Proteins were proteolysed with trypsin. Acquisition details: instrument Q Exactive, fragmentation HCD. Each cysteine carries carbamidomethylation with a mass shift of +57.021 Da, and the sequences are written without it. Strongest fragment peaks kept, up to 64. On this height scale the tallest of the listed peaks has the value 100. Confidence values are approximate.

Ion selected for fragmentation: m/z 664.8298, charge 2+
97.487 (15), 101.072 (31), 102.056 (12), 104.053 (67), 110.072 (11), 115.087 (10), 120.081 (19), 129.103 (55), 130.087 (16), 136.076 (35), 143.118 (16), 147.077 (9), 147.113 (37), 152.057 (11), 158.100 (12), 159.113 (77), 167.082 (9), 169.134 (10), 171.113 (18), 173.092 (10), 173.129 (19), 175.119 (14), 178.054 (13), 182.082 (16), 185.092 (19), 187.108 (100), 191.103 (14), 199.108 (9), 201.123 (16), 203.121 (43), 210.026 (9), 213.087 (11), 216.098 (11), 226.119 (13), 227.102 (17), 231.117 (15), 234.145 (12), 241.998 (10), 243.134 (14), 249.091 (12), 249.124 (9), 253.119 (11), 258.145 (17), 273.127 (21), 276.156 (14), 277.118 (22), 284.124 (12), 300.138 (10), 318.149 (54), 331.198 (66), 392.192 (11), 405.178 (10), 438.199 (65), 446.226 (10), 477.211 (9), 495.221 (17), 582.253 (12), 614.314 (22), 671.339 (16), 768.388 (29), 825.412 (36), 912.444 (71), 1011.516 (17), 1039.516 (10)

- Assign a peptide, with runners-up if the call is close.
    SVMVSGPGPADPSK (confidence 0.99)

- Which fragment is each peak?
    104.053 immonium M
  129.103 y1-H2O
  130.087 y1-NH3
  147.113 y1
  159.113 a2
  167.082 int. PS-H2O
  185.092 int. PS
  187.108 b2
  203.121 int. VM-CO
  213.087 int. DP
  226.119 int. GPA
  231.117 int. VM
  234.145 y2
  284.124 int. PAD
  300.138 b3-H2O
  318.149 b3
  331.198 y3
  438.199 int. PGPAD
  446.226 y4
  614.314 y6
  671.339 y7
  768.388 y8
  825.412 y9
  912.444 y10
  1011.516 y11

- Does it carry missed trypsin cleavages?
  There are none.

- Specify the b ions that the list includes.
  b2 and b3.

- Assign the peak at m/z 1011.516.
  The ion y11 gives the peak at m/z 1011.516; it corresponds to the last 11 residues (VSGPGPADPSK), charge 1+.